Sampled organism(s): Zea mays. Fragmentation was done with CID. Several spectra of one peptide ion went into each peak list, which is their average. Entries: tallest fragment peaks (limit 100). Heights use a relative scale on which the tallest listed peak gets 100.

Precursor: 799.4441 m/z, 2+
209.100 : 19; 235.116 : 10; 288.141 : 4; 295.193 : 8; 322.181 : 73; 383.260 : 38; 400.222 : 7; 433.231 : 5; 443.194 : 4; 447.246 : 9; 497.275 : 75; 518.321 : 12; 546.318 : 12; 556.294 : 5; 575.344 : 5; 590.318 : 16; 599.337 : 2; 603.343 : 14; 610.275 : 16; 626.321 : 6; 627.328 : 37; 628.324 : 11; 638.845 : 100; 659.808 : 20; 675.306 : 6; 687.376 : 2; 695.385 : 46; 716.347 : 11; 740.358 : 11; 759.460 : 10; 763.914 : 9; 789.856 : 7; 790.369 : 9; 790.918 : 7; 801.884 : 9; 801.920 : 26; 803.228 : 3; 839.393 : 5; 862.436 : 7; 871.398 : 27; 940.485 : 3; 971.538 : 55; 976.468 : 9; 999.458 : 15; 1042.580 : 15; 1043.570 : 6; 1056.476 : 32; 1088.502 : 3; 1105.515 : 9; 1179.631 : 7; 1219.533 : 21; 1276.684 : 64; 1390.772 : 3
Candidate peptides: {"AHIPHAPDVASTLLR": "very high, 99%"}
Chemical formula: C71H116N22O20; Theoretical neutral mass: 1596.8736 Da; Intensity explained: 52%; Backbone bonds with an ion: 7 of 14
Fragment annotation: 209.100 -> b2; 235.116 -> int PH; 322.181 -> b3; 556.294 -> b5; 590.318 -> y11 2+; 599.337 -> a6; 627.328 -> b6; 628.324 -> b6 13C; 638.845 -> y12 2+; 695.385 -> y13 2+; 759.460 -> y7; 763.914 -> y14 2+; 790.918 -> prec-NH3 2+; 971.538 -> y9; 1042.580 -> y10; 1043.570 -> y10 13C; 1179.631 -> y11; 1276.684 -> y12